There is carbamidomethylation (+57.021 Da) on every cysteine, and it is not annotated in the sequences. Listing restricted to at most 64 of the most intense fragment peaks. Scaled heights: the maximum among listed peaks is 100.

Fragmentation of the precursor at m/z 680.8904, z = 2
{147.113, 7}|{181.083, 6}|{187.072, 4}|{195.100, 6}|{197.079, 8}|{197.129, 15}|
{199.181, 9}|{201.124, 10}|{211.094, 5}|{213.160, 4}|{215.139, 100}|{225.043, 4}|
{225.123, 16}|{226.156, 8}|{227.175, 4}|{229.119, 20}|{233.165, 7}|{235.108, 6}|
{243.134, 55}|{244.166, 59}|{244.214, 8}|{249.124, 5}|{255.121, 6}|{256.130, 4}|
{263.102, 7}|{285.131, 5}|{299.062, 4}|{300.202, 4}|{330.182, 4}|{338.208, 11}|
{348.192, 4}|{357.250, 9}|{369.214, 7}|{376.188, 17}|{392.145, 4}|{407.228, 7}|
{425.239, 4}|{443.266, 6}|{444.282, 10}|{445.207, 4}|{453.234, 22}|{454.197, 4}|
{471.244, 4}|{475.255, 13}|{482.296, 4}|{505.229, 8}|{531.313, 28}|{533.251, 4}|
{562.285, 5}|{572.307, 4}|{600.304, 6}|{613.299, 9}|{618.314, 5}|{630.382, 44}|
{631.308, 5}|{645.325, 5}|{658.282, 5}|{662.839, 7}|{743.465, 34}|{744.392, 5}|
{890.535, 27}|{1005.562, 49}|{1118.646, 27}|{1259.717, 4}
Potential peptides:
* ELIDFIVSSLPK: near certain
Elemental formula: C64H105N13O19
Matched intensity: 76%
Backbone bonds with an ion: 10 of 11
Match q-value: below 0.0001
Protein: SPRY domain-containing protein (EHI_119370, C4M4Y5)
Residues: 360-371
Protein's organism: Entamoeba histolytica
Order not shown by the fragments: E1-L2
Labelled peaks: 215.14 a2; 244.17 y2; 243.13 b2; 1005.56 y9; 630.38 y6; 743.47 y7; 531.31 y5; 1118.65 y10; 890.54 y8; 453.23 b4-H2O; 229.12 int. ID; 376.19 int. IDF; 225.12 b2-H2O; 475.26 int. DFIV; 338.21 b3-H2O; 444.28 y4; 201.12 int. SL; 199.18 int. LI-CO; 357.25 y3; 226.16 y2-H2O; 147.11 y1; 263.10 int. DF; 600.30 b5-H2O; 235.11 int. DF-CO; 618.31 b5; 213.16 int. IV; 227.18 int. LI; 471.24 b4

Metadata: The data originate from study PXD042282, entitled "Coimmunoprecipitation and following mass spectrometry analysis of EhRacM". In terms of species, the sample is from Entamoeba histolytica HM-1:IMSS. Experimental condition: strain: HM-1:IMSS; material: trophozoites; genotype: HA-EhRacM overexpression; treatment: DSP crosslinking; medium: BIS medium; extract: anti-HA co-immunoprecipitation eluate. Digestion was done with trypsin. The instrument was Orbitrap Fusion Lumos.